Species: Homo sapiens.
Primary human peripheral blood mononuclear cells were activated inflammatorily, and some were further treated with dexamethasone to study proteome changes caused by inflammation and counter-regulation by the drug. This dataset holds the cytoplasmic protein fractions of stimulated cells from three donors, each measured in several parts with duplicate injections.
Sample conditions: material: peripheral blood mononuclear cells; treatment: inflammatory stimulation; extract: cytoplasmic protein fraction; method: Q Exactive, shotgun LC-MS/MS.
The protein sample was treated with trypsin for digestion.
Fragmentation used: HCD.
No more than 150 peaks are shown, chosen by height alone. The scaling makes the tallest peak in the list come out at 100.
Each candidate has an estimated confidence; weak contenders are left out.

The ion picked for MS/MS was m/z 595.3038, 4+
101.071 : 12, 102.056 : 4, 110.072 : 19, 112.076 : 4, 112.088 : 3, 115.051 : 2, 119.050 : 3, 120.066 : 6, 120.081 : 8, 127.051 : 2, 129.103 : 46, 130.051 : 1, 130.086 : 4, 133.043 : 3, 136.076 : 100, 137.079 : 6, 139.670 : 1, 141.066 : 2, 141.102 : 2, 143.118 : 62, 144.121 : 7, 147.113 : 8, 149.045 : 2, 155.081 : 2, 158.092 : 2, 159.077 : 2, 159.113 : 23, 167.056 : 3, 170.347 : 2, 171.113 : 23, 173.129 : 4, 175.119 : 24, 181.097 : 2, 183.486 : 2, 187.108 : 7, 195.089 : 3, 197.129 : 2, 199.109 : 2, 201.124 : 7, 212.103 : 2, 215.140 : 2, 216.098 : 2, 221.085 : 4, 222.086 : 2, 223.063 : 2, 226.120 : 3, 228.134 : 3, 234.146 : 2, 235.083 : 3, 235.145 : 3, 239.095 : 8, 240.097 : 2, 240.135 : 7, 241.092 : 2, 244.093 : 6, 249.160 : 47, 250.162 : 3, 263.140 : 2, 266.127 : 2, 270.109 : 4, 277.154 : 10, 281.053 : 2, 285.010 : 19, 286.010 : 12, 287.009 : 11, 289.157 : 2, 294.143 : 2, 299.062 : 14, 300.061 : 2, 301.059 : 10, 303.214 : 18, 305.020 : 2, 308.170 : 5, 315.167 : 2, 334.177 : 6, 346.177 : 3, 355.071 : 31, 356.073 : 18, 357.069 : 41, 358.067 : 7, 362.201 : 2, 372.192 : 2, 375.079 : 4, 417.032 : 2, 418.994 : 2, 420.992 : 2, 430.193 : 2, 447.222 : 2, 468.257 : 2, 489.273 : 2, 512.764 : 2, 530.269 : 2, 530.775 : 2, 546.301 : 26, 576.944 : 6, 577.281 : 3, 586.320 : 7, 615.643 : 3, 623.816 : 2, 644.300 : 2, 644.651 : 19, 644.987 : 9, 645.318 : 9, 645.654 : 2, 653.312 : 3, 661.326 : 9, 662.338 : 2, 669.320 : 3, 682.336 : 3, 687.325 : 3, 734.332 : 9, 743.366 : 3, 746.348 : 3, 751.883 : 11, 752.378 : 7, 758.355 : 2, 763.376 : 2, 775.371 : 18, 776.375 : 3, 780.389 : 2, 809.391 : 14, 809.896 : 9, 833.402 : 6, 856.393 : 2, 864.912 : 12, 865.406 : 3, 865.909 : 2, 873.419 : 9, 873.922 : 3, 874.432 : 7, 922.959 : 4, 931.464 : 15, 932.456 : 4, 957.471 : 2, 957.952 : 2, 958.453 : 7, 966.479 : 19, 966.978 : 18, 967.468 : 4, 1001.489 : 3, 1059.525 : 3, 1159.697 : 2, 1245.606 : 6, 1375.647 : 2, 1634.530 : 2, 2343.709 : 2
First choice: AVYISVQDKEGEKGVNN(deam)GGEKR
Estimated confidence: 99%
Chemical formula: C100H164N30O37; Precursor mass error: -0.5 ppm; Species: Homo sapiens; Neutral mass: 2377.186 Da; Order not fixed by the main ion series: A1-V2, K9-E10, G11-K13, G14-V15, G19-E20
Matched peaks: 175.119 y1 | 303.214 y2 | 489.273 y4 | 546.301 y5 | 661.326 y6 | 775.371 y7 | 931.464 y9 | 1245.606 y12 | 751.883 y14(2+) | 809.391 y15(2+) | 873.419 y16(2+) | 922.959 y17(2+) | 615.643 y17(3+) | 966.479 y18(2+) | 644.651 y18(3+) | 171.113 b2 | 334.177 b3 | 158.092 y1-NH3 | 644.300 y6-NH3 | 743.366 y14-NH3(2+) | 864.912 y16-NH3(2+) | 957.471 y18-H2O(2+) | 957.952 y18-NH3(2+) | 143.118 a2 | 115.051 internal-GG | 159.113 internal-SV-CO | 173.129 internal-IS-CO | 187.108 internal-SV | 201.124 internal-IS | 216.098 internal-QD-CO | 228.134 internal-VQ | 235.145 internal-VY-CO | 244.093 internal-QD | 249.160 internal-YI-CO | 263.140 internal-VY | 277.154 internal-YI | 315.167 internal-SVQ | 430.193 internal-SVQD | 101.071 imm(Q) | 102.056 imm(E) | 112.088 imm(R-NH3) | 136.076 imm(Y) | 137.079 imm(Y) isotope | 144.121 a2 isotope | 250.162 internal-YI-CO isotope | 644.987 y18(3+) isotope | 645.318 y18(3+) 2nd isotope | 645.654 y18(3+) 3rd isotope | 752.378 y14(2+) isotope | 776.375 y7 isotope | 809.896 y15(2+) isotope | 865.406 y16-NH3(2+) isotope | 865.909 y16-NH3(2+) 2nd isotope | 873.922 y16(2+) isotope | 966.978 y18(2+) isotope